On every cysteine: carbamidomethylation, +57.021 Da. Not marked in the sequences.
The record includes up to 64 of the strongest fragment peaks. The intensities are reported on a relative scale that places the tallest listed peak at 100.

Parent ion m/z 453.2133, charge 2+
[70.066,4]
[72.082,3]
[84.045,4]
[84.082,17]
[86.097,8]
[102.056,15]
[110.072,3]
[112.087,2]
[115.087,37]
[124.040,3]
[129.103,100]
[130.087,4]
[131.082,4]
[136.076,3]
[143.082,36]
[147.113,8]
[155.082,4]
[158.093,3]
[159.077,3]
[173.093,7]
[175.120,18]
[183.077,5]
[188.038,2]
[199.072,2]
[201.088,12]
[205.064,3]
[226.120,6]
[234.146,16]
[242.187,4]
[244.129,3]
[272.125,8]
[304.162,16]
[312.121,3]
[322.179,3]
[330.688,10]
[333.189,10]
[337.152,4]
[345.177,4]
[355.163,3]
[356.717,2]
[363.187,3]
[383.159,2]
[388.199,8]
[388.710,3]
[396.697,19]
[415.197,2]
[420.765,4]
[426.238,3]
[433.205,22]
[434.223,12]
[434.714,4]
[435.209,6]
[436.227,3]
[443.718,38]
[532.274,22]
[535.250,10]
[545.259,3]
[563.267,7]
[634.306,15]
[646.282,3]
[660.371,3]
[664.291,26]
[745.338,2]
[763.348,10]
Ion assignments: 147.113 = y1 +K, 234.146 = y2 +S, 363.187 = y3 +E, 434.223 = y4 +A, 563.267 = y5 +E, 634.306 = y6 +A, 763.348 = y7 +E, 143.082 = b2 +AA, 272.125 = b3 +E, 129.103 = y1-H2O, 130.087 = y1-NH3, 345.177 = y3-H2O, 545.259 = y5-H2O, 745.338 = y7-H2O, 115.087 = a2, 244.129 = a3, 84.045 = immonium E-H2O, 84.082 = immonium K-NH3, 102.056 = immonium E
Top candidate: AAEAEAESK
Probability: 0.99
PTMs: none
Mass error: -1.9 ppm
Explained intensity: 48%
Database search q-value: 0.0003

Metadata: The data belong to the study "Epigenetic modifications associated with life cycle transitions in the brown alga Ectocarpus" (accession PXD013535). The analysed material came from Ectocarpus siliculosus. Sample details: strain: Ec32; material: histones from isolated nuclei; extract: acid-extracted histones, SDS-PAGE gel band, protease digest. Proteolytic enzyme: trypsin. Measured on Q Exactive HF-X (HCD).